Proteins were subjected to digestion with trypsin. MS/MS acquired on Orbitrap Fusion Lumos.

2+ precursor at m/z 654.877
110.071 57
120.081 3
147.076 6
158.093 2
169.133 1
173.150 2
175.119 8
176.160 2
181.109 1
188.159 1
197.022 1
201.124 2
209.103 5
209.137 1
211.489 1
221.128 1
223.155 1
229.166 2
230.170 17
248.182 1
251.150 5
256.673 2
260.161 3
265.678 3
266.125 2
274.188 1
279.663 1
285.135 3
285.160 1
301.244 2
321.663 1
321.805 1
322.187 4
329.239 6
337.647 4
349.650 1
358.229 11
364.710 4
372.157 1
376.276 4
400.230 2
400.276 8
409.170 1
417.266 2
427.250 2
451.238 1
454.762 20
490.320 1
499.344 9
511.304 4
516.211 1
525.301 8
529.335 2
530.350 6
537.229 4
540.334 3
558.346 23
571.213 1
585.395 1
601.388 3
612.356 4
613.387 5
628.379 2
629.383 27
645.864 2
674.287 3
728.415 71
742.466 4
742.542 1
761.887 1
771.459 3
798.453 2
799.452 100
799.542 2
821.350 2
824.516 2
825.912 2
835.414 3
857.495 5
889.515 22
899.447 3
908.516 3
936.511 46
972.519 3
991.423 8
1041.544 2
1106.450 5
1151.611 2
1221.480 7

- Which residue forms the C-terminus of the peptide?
  Glutamine (Q).

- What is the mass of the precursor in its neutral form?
  Subtract 1.00728 from the m/z and multiply the result by 2: 1307.739 Da.

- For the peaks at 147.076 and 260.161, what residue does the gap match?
  They sit 113.085 apart, and that matches leucine or isoleucine (L/I) (residue mass 113.084).

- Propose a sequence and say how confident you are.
  [TMT6plex]-VAVNDAHLLQ
Estimated probability: 0.99

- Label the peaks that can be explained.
  110.071 -> imm(H); 147.076 -> y1; 181.109 -> internal-AH-CO; 209.103 -> internal-AH; 223.155 -> internal-HL-CO; 230.170 -> whole tag; 251.150 -> internal-HL; 260.161 -> y2; 301.244 -> a1; 322.187 -> internal-AHL; 329.239 -> b1; 400.276 -> b2; 499.344 -> b3; 525.301 -> b8^2+; 585.395 -> a4; 613.387 -> b4; 728.415 -> b5; 771.459 -> a6; 799.452 -> b6; 908.516 -> a7; 936.511 -> b7

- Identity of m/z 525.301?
  The peak at m/z 525.301 comes from b8^2+, that is, the first 8 residues (VAVNDAHL), charge 2+.